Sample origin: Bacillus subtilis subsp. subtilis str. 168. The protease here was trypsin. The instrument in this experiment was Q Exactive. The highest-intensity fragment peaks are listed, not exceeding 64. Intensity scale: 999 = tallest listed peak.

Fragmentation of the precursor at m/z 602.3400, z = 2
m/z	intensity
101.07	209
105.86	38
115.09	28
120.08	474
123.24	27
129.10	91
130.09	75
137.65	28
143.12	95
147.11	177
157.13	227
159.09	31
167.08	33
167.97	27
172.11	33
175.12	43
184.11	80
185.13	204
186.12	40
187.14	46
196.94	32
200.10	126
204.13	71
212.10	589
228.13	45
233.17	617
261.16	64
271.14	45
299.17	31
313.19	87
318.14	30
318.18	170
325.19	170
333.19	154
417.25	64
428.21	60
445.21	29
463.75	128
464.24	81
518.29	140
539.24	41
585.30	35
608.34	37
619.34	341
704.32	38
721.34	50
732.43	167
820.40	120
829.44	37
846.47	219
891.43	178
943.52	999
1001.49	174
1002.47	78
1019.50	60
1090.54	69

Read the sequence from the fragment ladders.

Precursor m/z = 602.3400, charge = 2+, neutral mass = 1202.665 Da.

Beginning at water plus a proton (19.018), read the y ions from the C-terminus:
y1 147.11: +128.09 = K
y2 204.13: +57.02 = G
y3 318.18: +114.05 = N
y4 417.25: +99.07 = V
y5 518.29: +101.04 = T
y6 619.34: +101.05 = T
y7 732.43: +113.09 = L/I
y8 846.47: +114.04 = N
y9 943.52: +97.05 = P
From the last y ion up to MH+: 260.15 = a gap that fits F + L/I (order open)

Reading, N- to C-terminus: [gap 260.15]PNLTTVNGK (unresolved stretches are given as masses). Leu and Ile weigh the same, so both are written L.

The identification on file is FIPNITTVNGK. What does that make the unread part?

Gap 260.15 -> FI (260.152)
Calculated mass 1202.666 Da; observed 1202.665 Da.

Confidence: 0.99
Peak identities: 943.52: y9, 233.17: a2, 212.10: int PN, 120.08: imm F, 619.34: y6, 846.47: y8, 147.11: y1, 325.19: int IPN, 318.18: y3, 732.43: y7, 518.29: y5, 463.75: y9-17^2, 129.10: y1-18, 184.11: int PN-28, 130.09: y1-17, 204.13: y2, 261.16: b2, 417.25: y4, 228.13: int NI, 271.14: int VNG, 186.12: y2-18, 829.44: y8-17